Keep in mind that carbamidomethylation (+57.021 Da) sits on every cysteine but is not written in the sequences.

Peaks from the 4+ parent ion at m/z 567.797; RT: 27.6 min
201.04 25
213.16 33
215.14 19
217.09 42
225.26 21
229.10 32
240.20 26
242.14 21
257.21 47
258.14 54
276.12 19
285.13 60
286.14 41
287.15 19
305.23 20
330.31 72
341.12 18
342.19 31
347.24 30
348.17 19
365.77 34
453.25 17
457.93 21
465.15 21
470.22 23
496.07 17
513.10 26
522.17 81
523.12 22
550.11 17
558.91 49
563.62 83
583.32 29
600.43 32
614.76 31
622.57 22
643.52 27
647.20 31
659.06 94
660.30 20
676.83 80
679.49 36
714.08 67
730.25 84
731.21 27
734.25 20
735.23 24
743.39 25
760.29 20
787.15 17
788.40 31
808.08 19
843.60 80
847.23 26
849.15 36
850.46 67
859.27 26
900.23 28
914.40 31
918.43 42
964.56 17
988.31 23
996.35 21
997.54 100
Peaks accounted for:
m/z 305.23: y(3)
m/z 465.15: y(4)
m/z 522.17: y(5)
m/z 659.06: y(6)
m/z 330.31: y(6)++
m/z 730.25: y(7)
m/z 914.40: y(9)
m/z 457.93: y(9)++
m/z 614.76: y(12)++
m/z 679.49: y(13)++
m/z 743.39: y(14)++
m/z 496.07: y(14)+++
m/z 808.08: y(15)++
m/z 900.23: y(17)++
m/z 600.43: y(17)+++
m/z 964.56: y(18)++
m/z 643.52: y(18)+++
m/z 242.14: b(2)
m/z 341.12: b(3)
m/z 470.22: b(4)
m/z 583.32: b(5)
m/z 453.25: b(4)-NH3 or y(13)+++
m/z 843.60: y(16)++ or y(8)
m/z 563.62: precursor-H2O++++
m/z 523.12: y(5) iso1
m/z 731.21: y(7) iso1
Ranking:
- KLVEIAEKEDAQAIAHGCTGK (confidence 0.99)
Theoretical neutral mass: 2267.1580 Da; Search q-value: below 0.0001; Neutral mass: 2267.159 Da

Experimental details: Sample species: Bacillus subtilis subsp. subtilis NCIB 3610 = ATCC 6051 = DSM 10. Sample details: strain: NCIB 3610; material: pellicle biofilm cells; time: 28 h. The digestion used trypsin. These are HCD spectra. Fragments were measured at unit resolution, so match them within 0.5 m/z.